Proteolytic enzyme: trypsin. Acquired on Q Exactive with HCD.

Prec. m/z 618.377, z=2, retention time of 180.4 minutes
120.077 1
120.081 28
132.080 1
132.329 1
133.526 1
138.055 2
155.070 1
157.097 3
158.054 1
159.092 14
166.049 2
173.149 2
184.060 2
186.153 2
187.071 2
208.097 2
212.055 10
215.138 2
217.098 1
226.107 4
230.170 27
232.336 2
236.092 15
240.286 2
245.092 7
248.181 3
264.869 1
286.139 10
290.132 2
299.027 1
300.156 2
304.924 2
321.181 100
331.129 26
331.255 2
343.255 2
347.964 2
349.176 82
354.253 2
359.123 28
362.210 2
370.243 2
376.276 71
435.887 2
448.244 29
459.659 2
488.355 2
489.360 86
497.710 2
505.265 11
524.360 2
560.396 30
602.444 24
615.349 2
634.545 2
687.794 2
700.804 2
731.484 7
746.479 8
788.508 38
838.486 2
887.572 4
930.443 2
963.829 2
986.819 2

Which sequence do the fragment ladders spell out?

Precursor record: m/z 618.377 | charge 2+ | neutral mass 1234.739 Da.

y series, read from the C-terminus, starting from water plus a proton (19.018):
y1 376.276: +357.258 = K(+229.16)
y2 489.360: +113.084 = L/I
y3 602.444: +113.084 = L/I
y4 731.484: +129.040 = E
y5 788.508: +57.024 = G
End of the y ladder to MH+: 447.24 = perhaps A + M(+15.99), or M + S, after taking off the terminal +229.16 (order unknown)

b ladder from the N-terminus, baseline proton = 1.007:
b2 448.244: +447.237 = perhaps A + M(+15.99), or M + S, after taking off the terminal +229.16 (order unknown)
b3 505.265: +57.021 = G

So far the sequence reads {447.237}GELLK[TMT6plex], with masses in place of the unread parts. L stands for leucine or isoleucine, which have the same mass.

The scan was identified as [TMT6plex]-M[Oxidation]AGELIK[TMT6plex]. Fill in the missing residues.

[TMT6plex]-M[Oxidation]A weighs 447.235, for the gap of 447.237.
Calculated mass 1234.736 Da; observed 1234.739 Da.

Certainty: fairly confident
Marked peaks:
mz,ion
230.170,whole tag
300.156,internal GEL
376.276,y1
448.244,b2
489.360,y2
505.265,b3
602.444,y3
731.484,y4
788.508,y5